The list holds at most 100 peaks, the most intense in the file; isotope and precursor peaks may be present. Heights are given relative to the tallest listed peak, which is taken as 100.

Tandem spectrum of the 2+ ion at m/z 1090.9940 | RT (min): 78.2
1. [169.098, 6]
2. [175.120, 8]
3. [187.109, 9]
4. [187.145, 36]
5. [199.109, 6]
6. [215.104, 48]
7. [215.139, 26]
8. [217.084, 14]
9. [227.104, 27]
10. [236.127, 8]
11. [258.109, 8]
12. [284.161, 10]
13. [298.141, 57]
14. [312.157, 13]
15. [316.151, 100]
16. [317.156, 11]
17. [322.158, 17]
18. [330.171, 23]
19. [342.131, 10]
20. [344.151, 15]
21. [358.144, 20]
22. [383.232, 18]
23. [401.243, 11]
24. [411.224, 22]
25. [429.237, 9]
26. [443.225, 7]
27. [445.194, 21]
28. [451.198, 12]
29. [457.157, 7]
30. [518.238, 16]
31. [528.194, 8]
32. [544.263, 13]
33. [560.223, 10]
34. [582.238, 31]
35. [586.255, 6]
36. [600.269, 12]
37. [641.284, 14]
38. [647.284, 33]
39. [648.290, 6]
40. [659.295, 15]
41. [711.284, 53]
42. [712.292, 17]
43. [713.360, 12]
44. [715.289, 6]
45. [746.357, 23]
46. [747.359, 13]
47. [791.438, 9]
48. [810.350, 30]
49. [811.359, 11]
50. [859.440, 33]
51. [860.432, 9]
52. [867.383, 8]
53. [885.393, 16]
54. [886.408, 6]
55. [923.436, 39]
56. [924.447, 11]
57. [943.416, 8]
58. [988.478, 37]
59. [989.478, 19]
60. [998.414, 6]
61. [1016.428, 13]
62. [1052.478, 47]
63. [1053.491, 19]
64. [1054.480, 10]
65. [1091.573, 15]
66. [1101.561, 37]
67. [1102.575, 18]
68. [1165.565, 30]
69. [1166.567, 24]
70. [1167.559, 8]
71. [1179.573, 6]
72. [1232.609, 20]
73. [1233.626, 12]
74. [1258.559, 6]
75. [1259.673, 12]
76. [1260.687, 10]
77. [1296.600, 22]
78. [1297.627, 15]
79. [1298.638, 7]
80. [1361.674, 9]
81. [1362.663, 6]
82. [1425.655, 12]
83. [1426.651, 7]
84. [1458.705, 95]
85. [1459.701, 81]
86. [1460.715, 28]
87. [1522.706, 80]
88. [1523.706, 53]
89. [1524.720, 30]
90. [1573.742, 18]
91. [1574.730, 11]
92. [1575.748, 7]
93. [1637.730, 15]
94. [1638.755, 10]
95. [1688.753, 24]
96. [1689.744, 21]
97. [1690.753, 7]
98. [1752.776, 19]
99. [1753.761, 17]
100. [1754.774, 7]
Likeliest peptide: VDTIDDPEMLELVEMEM[+15.9949]R
Certainty: 0.99
Chemical formula: C90H149N21O35S3; Theoretical neutral mass: 2179.9687 Da; Error: +2.2 ppm; Matched intensity: 82%; Source protein: Elongation factor Tu, mitochondrial (TUF1, P02992); Precursor neutral mass: 2179.973 Da
Fragment annotation: y1 (175.120) | a2 (187.109) | int. TI-CO (187.145) | int. PE-CO (199.109) | b2 (215.104) | int. TI (215.139) | int. DT (217.084) | int. PE (227.104) | b3-H2O (298.141) | b3 (316.151) | b3 M+1 (317.156) | y2 (322.158) | int. DPE (342.131) | int. PEM (358.144) | a4 (401.243) | b4-H2O (411.224) | b4 (429.237) | int. DTID (445.194) | y3 (451.198) | int. DDPE (457.157) | y4-CH4SO (518.238) | b5 (544.263) | y4 (582.238) | int. PEMLE (600.269) | b6-H2O (641.284) | y5-CH4SO (647.284) | y5-CH4SO M+1 (648.290) | b6 (659.295) | y5 (711.284) | y5 M+1 (712.292) | int. PEMLEL (713.360) | y6-CH4SO (746.357) | y6-CH4SO M+1 (747.359) | y6 (810.350) | y6 M+1 (811.359) | y7-CH4SO (859.440) | b8-H2O (867.383) | b8 (885.393) | y7 (923.436) | y7 M+1 (924.447) | y8-CH4SO (988.478) | y8-CH4SO M+1 (989.478) | b9-H2O (998.414) | b9 (1016.428) | y8 (1052.478) | y8 M+1 (1053.491) | y9-CH4SO (1101.561) | y9 (1165.565) | y9 M+1 (1166.567) | y10-CH4SO (1232.609) | b11 (1258.559) | y10 (1296.600) | y11 (1425.655) | y11 M+1 (1426.651) | y12-CH4SO (1458.705) | y12-CH4SO M+1 (1459.701) | y12-CH4SO M+2 (1460.715) | y12 (1522.706) | y12 M+1 (1523.706) | y12 M+2 (1524.720) | y13 (1637.730) | y14-CH4SO (1688.753) | y14-CH4SO M+1 (1689.744) | y14-CH4SO M+2 (1690.753) | y14 (1752.776)

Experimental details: Sample: Saccharomyces cerevisiae. Experimental condition: material: mitochondria; genotype: wild type; method: Orbitrap Exploris 480, DDA positive mode. The digest was prepared with trypsin. Method used for fragmentation: HCD.